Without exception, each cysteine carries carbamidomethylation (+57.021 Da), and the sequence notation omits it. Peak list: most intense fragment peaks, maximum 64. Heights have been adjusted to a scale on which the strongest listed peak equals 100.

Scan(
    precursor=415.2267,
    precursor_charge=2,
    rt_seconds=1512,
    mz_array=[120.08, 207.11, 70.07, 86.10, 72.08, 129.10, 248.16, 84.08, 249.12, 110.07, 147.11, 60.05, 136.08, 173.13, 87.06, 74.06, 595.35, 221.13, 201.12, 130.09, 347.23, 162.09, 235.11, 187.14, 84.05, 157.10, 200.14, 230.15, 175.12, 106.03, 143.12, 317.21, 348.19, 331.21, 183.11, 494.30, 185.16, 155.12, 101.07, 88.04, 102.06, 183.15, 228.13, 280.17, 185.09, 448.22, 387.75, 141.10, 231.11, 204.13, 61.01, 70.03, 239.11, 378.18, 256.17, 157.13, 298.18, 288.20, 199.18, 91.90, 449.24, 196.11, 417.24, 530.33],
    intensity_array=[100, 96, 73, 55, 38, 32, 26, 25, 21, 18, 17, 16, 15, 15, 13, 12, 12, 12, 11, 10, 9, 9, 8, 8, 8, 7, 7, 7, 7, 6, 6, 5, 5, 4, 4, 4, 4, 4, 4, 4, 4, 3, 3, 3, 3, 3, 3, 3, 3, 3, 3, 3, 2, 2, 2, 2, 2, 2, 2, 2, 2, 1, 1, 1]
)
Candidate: SFTFVTK
Confidence: 99%
Modified residues: none
Formula: C40H60N8O11
Explained intensity: 61%
Order taken from the database: S1-F2
Peak assignments: 147.11: y1, 248.16: y2, 347.23: y3, 494.30: y4, 595.35: y5, 298.18: y5(2+), 235.11: b2, 129.10: y1-18, 130.09: y1-17, 230.15: y2-18, 60.05: a1, 207.11: a2, 173.13: internal VT-28, 183.11: internal VT-18, 201.12: internal VT, 221.13: internal FT-28, 231.11: internal FT-18, 249.12: internal FT, 348.19: internal TFV, 449.24: internal TFVT, 72.08: imm V, 74.06: imm T, 84.08: imm K-17, 120.08: imm F

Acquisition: The protein sample was treated with trypsin for digestion. The instrument in this experiment was Q Exactive HF; ions were fragmented by HCD.